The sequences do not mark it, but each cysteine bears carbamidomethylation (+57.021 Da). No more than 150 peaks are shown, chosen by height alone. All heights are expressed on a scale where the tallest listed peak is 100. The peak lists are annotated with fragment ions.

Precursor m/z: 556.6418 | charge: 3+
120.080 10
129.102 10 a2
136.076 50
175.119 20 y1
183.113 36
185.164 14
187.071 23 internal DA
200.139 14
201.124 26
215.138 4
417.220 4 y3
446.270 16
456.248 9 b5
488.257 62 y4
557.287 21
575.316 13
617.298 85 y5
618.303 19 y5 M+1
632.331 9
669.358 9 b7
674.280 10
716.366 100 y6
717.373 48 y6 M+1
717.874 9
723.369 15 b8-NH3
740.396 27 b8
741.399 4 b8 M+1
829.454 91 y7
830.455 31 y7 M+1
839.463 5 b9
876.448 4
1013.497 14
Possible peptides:
- VGDALVNAVIVEAQNR - near certain
Modified residues: none | Molecular formula: C71H122N22O24 | Monoisotopic mass: 1666.9002 Da | Share of listed intensity explained: 69% | Bond coverage: 9 of 15 | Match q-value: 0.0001 | Organism: Pseudomonas putida | Order not shown by the fragments: V1-L5, V6-N7, Q14-N15

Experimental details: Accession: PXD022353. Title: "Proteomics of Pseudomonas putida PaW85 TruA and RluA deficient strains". The sample analysed here came from Pseudomonas putida KT2440. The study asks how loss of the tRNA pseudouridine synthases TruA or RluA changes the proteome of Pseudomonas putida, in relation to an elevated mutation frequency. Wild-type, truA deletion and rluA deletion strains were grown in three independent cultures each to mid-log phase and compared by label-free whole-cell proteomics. The sample: strain: PaW85 (KT2440 isogenic); material: whole cells; genotype: wild type; medium: M9 glucose + casamino acids; time: mid-log phase. Cleavage enzyme: trypsin. The spectra were recorded on LTQ Orbitrap XL.